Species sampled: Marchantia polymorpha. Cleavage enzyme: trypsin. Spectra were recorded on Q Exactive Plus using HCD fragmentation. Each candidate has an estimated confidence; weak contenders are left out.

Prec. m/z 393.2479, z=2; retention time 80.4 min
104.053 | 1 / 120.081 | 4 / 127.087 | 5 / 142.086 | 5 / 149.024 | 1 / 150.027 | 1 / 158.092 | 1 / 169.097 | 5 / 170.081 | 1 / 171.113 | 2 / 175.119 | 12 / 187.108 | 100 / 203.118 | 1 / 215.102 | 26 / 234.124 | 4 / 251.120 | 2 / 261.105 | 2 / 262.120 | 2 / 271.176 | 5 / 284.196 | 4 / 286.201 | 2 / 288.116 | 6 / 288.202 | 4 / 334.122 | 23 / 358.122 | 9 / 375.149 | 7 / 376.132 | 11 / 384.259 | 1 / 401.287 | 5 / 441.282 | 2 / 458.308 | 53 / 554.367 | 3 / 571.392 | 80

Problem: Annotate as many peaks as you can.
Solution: 158.09 = y1-17 | 171.11 = int. LG | 175.12 = y1 | 187.11 = a2 | 215.10 = b2 | 271.18 = y2-17 | 284.20 = int. LGL | 286.20 = y5(2+) | 288.20 = y2 | 384.26 = y3-17 | 401.29 = y3 | 441.28 = y4-17 | 458.31 = y4 | 554.37 = y5-17 | 571.39 = y5

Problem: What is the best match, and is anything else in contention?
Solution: DVLGLLR
ID confidence: very strong, 99%
Other contenders: -

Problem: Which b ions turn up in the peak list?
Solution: b2.

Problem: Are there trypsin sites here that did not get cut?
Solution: Missed sites: 0.

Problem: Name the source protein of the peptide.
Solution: Acyl-coenzyme A oxidase (AXG93_1154s1820, A0A176WTU5), residues 597 to 603.

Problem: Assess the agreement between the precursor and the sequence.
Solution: Expected m/z 393.2476; deviation +0.7 ppm.